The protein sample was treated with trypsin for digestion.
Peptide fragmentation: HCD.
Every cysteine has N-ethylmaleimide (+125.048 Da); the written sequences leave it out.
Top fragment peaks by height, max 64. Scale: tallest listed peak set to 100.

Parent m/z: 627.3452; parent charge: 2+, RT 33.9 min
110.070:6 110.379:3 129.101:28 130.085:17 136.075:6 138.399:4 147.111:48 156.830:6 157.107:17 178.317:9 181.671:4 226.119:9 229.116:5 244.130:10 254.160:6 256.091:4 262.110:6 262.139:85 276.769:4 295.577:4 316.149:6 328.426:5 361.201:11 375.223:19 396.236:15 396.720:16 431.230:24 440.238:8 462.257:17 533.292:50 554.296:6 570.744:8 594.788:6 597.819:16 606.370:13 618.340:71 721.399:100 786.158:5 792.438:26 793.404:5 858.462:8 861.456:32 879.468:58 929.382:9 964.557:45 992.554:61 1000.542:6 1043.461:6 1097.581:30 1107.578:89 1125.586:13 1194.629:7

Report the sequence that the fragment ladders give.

Neutral mass 1252.676 Da (precursor m/z 627.3452, 2+).

Series: y; read from: C-terminus; start: water plus a proton (19.018):
y1 147.111: +128.093 = K
y2 262.139: +115.028 = D
y3 375.223: +113.084 = L/I
y4 462.257: +87.034 = S
y5 533.292: +71.035 = A
y(n) 858.462: +325.170 = a stretch of undetermined residues
y(n) 1000.542: +142.080 = maybe A + A
y(n) 1097.581: +97.039 = P
How far from the last y ion to MH+? 156.10 = R

Reading from the N-terminal end, the b series starts at a proton (1.007):
b2 254.160: +253.153 = tentatively P + R, order unknown
b4 396.236: +142.076 = maybe A + A
b6 606.370: +210.134 = tentatively L/I + P, order unknown
b7 721.399: +115.029 = D
b8 792.438: +71.039 = A
b9 879.468: +87.030 = S
b10 992.554: +113.086 = L/I
b11 1107.578: +115.024 = D
MH+ - H2O - last b ion: 128.09 = K

Putting the steps together: RP[142.076][210.134]DASLDK. This is not a full sequence. Read L as L or I.

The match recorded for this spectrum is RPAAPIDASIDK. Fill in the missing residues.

142.076 Da is AA, whose residues add up to 142.074.
210.134 Da is PI, whose residues add up to 210.137.
Its calculated mass is 1252.678 Da, and the precursor gives 1252.676.

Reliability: firm
Matched peaks:
129.101 y1-H2O
130.085 y1-NH3
147.111 y1
244.130 y2-H2O
254.160 b2
262.139 y2
316.149 y6-NH3++
361.201 b7++
375.223 y3
396.236 b4
396.720 b8++
431.230 b9-H2O++
440.238 b9++
462.257 y4
533.292 y5
554.296 b11++
606.370 b6
618.340 prec-H2O++
721.399 b7
792.438 b8
858.462 y8
861.456 b9-H2O
879.468 b9
964.557 a10
992.554 b10
1000.542 y10
1097.581 y11
1107.578 b11